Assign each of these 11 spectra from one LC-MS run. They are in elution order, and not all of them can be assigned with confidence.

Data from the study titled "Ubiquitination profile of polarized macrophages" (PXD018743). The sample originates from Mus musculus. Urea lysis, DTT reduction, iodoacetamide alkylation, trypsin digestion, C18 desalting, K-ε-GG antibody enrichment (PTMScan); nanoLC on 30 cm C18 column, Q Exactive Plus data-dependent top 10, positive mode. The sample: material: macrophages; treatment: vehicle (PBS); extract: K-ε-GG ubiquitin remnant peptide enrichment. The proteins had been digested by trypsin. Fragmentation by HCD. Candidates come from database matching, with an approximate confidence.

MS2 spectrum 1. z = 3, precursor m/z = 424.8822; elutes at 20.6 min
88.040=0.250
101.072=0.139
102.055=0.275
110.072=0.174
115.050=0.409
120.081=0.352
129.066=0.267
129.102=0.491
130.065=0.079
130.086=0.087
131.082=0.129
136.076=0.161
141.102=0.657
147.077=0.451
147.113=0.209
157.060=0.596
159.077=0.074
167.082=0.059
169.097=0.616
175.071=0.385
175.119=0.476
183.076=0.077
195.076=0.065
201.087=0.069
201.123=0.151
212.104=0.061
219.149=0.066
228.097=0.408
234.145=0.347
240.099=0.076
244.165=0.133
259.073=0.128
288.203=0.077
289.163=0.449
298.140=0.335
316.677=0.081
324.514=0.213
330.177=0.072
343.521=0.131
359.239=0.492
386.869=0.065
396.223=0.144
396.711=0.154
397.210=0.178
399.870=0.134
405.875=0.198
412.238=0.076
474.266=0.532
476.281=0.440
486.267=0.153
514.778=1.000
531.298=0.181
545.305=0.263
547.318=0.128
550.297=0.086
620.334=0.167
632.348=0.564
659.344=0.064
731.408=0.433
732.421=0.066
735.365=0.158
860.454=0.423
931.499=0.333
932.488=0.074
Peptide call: QQDK[GG]NADALR
Assignment confidence: fairly confident, 90%
Labelled peaks:
imm. D 88.040
a1 101.072
y1 175.119
b2-17 240.099
y2 288.203
y6(2+) 330.177
y3 359.239
y4 474.266
y5 545.305
y6 659.344

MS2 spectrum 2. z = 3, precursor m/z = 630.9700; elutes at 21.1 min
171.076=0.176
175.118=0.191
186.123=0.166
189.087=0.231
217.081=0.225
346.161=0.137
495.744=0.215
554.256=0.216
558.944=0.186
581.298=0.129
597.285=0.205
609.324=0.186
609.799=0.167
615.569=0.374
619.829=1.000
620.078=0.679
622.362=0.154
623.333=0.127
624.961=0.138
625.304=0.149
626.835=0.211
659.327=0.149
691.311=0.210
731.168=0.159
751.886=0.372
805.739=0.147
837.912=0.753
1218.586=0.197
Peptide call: TDGDGKVVEGK[GG]HESYR
Assignment confidence: confident, 99%
Labelled peaks:
y1 175.118
int(GK) 186.123
a2 189.087
b2 217.081
y5(2+) 346.161
y7(2+) 495.744
y4 554.256
y14(3+) 558.944
y15(3+) 597.285
y9(2+) 609.799
precursor-18(3+) 624.961
y10(2+) 659.327
y5 691.311
y12(2+) 751.886
y14(2+) 837.912
y9 1218.586

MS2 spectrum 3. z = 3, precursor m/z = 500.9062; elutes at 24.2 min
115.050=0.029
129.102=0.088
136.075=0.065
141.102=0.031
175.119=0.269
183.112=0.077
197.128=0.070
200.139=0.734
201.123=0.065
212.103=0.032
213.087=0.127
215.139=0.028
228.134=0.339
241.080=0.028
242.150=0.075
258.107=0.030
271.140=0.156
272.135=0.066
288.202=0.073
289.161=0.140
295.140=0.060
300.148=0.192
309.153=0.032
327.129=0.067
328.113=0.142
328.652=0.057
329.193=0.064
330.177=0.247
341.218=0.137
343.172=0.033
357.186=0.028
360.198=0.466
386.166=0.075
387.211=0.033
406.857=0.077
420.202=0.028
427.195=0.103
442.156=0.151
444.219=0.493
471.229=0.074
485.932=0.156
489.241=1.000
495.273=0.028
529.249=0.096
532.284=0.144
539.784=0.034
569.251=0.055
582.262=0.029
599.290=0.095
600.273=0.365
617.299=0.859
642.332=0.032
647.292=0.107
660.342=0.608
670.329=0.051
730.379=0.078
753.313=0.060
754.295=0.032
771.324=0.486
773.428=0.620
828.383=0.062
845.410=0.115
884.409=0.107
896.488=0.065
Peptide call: SK[GG]NPDDLQEANR
Assignment confidence: confident, 99%
Labelled peaks:
y1 175.119
int(NP) 212.103
int(PD) 213.087
int(LQ) 242.150
int(QE) 258.107
b4(2+) 271.140
y2-17 272.135
y2 289.161
y5-18(2+) 300.148
y5(2+) 309.153
int(NPD) 327.129
int(PDD) 328.113
b5(2+) 328.652
b2 330.177
y3-17 343.172
y6-17(2+) 357.186
y3 360.198
b6(2+) 386.166
b3-17 427.195
int(NPDD) 442.156
b3 444.219
y4-18 471.229
y4 489.241
y9(2+) 529.249
y5-18 599.290
y5-17 600.273
y5 617.299
y6 730.379
b6-18 753.313
b6-17 754.295
b6 771.324
y7-17 828.383
y7 845.410
b7 884.409

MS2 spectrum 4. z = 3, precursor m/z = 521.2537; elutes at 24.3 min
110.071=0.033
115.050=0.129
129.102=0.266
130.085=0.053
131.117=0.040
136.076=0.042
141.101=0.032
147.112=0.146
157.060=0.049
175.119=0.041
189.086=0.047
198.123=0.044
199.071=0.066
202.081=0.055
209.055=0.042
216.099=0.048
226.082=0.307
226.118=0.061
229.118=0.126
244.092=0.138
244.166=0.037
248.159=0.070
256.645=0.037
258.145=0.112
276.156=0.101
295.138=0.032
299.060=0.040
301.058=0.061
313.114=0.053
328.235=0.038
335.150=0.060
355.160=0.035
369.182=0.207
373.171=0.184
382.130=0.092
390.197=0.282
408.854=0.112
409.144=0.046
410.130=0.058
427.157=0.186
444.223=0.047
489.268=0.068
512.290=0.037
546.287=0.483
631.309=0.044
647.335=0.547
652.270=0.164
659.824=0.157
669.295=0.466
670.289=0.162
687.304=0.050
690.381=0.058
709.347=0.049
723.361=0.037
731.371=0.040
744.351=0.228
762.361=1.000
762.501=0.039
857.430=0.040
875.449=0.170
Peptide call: ENSNK[GG]IDTGVNEK
Assignment confidence: confident, 99%
Labelled peaks:
y1-18 129.102
y1-17 130.085
y1 147.112
int(NS) 202.081
a2 216.099
b2-18 226.082
int(ID) 229.118
b2 244.092
y2-18 258.145
y2 276.156
b3-18 313.114
b5-18(2+) 335.150
y3-17 373.171
y3 390.197
b4-18 427.157
y4 489.268
y5 546.287
y6 647.335
b5-18 669.295
b5 687.304
y7-18 744.351
y7 762.361
y8-18 857.430
y8 875.449

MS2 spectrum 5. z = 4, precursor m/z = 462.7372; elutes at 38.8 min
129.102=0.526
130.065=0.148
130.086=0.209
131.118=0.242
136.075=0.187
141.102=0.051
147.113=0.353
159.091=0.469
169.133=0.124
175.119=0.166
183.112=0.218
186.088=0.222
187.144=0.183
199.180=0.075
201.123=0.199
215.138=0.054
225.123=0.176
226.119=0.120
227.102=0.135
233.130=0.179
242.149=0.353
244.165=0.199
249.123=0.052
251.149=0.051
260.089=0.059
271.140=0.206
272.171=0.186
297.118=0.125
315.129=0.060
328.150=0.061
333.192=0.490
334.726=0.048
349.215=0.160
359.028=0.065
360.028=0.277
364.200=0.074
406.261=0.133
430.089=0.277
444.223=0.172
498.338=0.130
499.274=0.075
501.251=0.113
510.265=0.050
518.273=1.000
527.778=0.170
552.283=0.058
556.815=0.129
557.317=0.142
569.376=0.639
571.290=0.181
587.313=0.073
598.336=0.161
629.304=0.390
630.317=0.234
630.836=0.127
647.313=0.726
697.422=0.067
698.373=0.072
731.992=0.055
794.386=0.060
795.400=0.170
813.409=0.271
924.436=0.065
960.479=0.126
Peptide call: IQK[GG]DKPETFEGQWK
Assignment confidence: leaning, 65%
Alternative assignments: IQKDK[GG]PETFEGQWK (doubtful, 25%)
Labelled peaks for the leading candidate:
y1-18 129.102
y1-17 130.086
y1 147.113
imm. W 159.091
b2-17 225.123
b2 242.149
int(EGQ-18) 297.118
int(EGQ) 315.129
int(PET) 328.150
y2 333.192
b10(3+) 444.223
y4-17 501.251
y4 518.273
b8(2+) 527.778
y5-18 629.304
y5 647.313
y6 794.386

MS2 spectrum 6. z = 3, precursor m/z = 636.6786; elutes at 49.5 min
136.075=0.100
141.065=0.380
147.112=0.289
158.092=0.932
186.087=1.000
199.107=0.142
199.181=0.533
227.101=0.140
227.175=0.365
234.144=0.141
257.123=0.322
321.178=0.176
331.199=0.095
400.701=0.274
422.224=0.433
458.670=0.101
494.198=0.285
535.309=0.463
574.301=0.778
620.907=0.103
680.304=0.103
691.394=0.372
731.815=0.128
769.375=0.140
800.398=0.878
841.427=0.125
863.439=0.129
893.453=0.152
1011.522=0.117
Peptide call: IIIK[GG]NDPSLPEPAC[Carbamidomethyl]VK
Assignment confidence: fairly confident, 90%
Labelled peaks:
y1 147.112
a2 199.181
b2 227.175
y7(2+) 400.701
y5 574.301
y7 800.398
y14(2+) 841.427

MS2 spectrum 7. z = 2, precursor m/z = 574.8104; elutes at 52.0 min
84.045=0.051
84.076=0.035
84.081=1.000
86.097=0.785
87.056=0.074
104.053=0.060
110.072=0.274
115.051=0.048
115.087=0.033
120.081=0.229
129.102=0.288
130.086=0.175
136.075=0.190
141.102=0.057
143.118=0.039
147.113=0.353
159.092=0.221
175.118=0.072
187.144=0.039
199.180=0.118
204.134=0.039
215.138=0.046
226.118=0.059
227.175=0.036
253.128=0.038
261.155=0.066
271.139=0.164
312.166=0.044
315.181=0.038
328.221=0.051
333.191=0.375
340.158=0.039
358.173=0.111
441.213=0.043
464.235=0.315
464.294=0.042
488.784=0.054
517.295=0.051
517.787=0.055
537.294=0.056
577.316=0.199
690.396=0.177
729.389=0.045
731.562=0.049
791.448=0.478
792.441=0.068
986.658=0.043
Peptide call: DK[GG]TIIMWK
Assignment confidence: confident, 99%
Labelled peaks:
imm. K-17 84.081
imm. L/I 86.097
imm. M 104.053
y1-18 129.102
y1-17 130.086
y1 147.113
imm. W 159.092
int(TI-28) 187.144
int(II-28) 199.180
int(TI) 215.138
int(II) 227.175
y2-18 315.181
int(TII) 328.221
y2 333.191
b2-18 340.158
b2 358.173
b3-18 441.213
y3 464.235
y7(2+) 517.295
y4 577.316
y5 690.396
y6 791.448

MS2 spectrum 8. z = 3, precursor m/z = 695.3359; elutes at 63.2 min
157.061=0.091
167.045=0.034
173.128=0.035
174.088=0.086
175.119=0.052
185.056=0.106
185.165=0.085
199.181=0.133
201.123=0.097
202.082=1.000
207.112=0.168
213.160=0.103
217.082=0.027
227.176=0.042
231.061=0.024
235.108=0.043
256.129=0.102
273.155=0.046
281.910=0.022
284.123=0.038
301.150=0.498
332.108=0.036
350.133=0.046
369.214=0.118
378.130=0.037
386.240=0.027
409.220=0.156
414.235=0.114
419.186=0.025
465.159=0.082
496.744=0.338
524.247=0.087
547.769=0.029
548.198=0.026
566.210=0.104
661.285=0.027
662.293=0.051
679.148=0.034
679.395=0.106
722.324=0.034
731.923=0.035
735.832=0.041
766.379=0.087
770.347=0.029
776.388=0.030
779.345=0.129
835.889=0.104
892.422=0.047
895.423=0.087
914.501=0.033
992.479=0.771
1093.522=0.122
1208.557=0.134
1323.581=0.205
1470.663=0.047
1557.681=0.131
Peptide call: SNVLLSFDDTPEK[GG]DSFR
Assignment confidence: confident, 99%
Labelled peaks:
int(LS-28) 173.128
a2 174.088
y1 175.119
b2-17 185.056
int(VL-28) 185.165
int(LL-28) 199.181
int(LS) 201.123
b2 202.082
int(SF-28) 207.112
int(VL) 213.160
int(DT) 217.082
int(LL) 227.176
int(DD) 231.061
int(SF) 235.108
a3 273.155
b3-17 284.123
b3 301.150
int(DDT) 332.108
int(SFD) 350.133
int(FDD) 378.130
a4 386.240
y3 409.220
b4 414.235
int(SFDD) 465.159
y7(2+) 496.744
y4 524.247
y10(2+) 662.293
y11(2+) 735.832
y5 766.379
y12-18(2+) 770.347
y12(2+) 779.345
y13(2+) 835.889
y14(2+) 892.422
y6 895.423
y7 992.479
y8 1093.522
y9 1208.557
y10 1323.581
y11 1470.663
y12 1557.681

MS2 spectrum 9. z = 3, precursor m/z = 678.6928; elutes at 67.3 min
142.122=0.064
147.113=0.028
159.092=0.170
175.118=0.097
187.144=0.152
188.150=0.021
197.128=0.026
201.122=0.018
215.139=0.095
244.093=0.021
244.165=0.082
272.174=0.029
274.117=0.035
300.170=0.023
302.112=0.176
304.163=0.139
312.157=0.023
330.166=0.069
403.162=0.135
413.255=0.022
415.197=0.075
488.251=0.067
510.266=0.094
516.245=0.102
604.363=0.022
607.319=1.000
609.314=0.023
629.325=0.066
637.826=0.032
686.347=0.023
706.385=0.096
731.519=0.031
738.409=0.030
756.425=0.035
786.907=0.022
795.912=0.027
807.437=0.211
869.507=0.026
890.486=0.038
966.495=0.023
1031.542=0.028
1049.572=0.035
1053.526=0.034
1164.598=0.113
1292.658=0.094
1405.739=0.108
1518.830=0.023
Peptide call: ITDWILQDK[GG]TVPSFTR
Assignment confidence: confident, 99%
Labelled peaks:
imm. W 159.092
y1 175.118
a2 187.144
b2-18 197.128
int(TV) 201.122
b2 215.139
int(QD) 244.093
int(WI-28) 272.174
int(DW-28) 274.117
int(WI) 300.170
int(DW) 302.112
y5(2+) 304.163
b3-18 312.157
b3 330.166
int(TDW) 403.162
int(WIL) 413.255
int(DWI) 415.197
a4 488.251
y4 510.266
b4 516.245
y5 607.319
b5 629.325
y10-18(2+) 637.826
y6 706.385
y7 807.437
y8 1049.572
y9 1164.598
y10 1292.658
y11 1405.739
y12 1518.830

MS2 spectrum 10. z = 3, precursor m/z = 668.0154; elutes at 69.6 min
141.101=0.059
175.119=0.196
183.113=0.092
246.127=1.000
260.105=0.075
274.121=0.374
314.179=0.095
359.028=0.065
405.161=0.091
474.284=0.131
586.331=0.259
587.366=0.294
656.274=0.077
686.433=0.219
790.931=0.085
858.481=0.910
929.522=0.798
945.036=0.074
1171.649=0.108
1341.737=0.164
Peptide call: C[Carbamidomethyl]LMQQGIK[GG]AGDVLWLR
Assignment confidence: confident, 99%
Labelled peaks:
y1 175.119
a2 246.127
int(MQ) 260.105
b2 274.121
int(K[GG]A) 314.179
b3 405.161
y3 474.284
y9(2+) 586.331
y4 587.366
y5 686.433
y13-17(2+) 790.931
y7 858.481
y8 929.522
y9 1171.649

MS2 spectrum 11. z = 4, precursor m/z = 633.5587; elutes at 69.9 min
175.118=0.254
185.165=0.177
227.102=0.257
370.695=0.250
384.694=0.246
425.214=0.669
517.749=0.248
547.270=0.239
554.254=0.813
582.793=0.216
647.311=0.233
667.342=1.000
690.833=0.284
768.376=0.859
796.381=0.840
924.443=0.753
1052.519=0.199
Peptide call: HK[GG]GSPFPEVAESVQQELESYR
Assignment confidence: confident, 99%
Labelled peaks:
y1 175.118
int(PE) 227.102
b6(2+) 384.694
y3 425.214
y8-18(2+) 517.749
b9(2+) 547.270
y4 554.254
b10(2+) 582.793
b11(2+) 647.311
y5 667.342
b12(2+) 690.833
b6 768.376
y6 796.381
y7 924.443
y8 1052.519